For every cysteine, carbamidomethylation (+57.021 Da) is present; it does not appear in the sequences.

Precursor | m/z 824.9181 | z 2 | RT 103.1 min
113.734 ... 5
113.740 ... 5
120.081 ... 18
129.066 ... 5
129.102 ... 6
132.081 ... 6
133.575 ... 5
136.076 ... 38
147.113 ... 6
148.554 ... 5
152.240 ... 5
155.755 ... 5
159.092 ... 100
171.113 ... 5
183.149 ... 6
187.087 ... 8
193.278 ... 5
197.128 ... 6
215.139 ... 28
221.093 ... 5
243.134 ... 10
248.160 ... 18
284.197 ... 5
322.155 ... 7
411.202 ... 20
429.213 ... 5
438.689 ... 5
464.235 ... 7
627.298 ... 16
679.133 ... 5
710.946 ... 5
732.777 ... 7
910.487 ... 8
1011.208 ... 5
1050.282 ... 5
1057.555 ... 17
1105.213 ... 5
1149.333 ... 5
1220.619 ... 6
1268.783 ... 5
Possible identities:
1) EIWYFGLLYTDTK - very strong, 99%
Mass error: +1.9 ppm
Intensity explained: 72%
Stretches of unproven order: E1-I2, G6-L8, T10-D11
Explained peaks:
m/z 120.081: imm F
m/z 129.102: y1-H2O
m/z 136.076: imm Y
m/z 147.113: y1
m/z 159.092: imm W
m/z 171.113: int. GL
m/z 215.139: a2
m/z 243.134: b2
m/z 248.160: y2
m/z 284.197: int. GLL
m/z 411.202: b3-H2O
m/z 429.213: b3
m/z 464.235: y4
m/z 627.298: y5
m/z 910.487: y8
m/z 1057.555: y9
m/z 1220.619: y10

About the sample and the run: Proteins were proteolysed with trypsin. Spectrometer: Q Exactive.